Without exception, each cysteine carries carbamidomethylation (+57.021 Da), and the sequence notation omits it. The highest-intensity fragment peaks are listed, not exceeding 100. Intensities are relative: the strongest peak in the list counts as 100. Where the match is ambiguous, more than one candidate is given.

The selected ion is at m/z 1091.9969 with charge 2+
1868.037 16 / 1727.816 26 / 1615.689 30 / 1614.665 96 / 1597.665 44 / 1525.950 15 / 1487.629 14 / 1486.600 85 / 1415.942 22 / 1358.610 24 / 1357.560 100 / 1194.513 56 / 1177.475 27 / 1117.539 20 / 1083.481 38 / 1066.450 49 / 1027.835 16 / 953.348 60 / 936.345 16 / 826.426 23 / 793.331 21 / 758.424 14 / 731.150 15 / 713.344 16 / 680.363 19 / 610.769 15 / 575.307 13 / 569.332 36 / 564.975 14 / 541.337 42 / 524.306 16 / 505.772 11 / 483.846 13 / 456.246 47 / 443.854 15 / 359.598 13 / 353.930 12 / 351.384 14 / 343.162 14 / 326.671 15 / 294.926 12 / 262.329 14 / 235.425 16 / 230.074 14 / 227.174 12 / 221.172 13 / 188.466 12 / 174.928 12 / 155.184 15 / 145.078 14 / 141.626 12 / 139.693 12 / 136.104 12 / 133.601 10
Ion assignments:
b2	227.174
LDN internal	343.162
b4	456.246
a5	541.337
b5	569.332
b6-17	680.363
y6	793.331
b7	826.426
y7-17	936.345
y7	953.348
y8	1066.450
precursor-17(2+)	1083.481
b9	1117.539
y9-17	1177.475
y9	1194.513
y10	1357.560
y11	1486.600
y12-17	1597.665
y12	1614.665
Peptide: LLDNIQEYQLCDNFNHF
Estimated confidence: 99%
Runners-up: nothing close
PTMs: only the fixed ones
Elemental formula: C97H139N25O31S
Explained intensity: 60%
Cleavages seen: 9 of 16
Species: Saccharomyces cerevisiae
Precursor neutral mass: 2181.979 Da
Termini: one end was not made by the enzyme
Stretches of unproven order: D3-N4, D12-F17

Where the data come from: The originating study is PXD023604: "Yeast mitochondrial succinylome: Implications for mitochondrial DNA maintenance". Source organism: Saccharomyces cerevisiae. The sample: material: mitochondria (mitoplasts); genotype: wild type; extract: anti-succinyllysine enrichment. Proteins were proteolysed with trypsin. Instrument: LTQ Orbitrap Elite (fragmentation by HCD).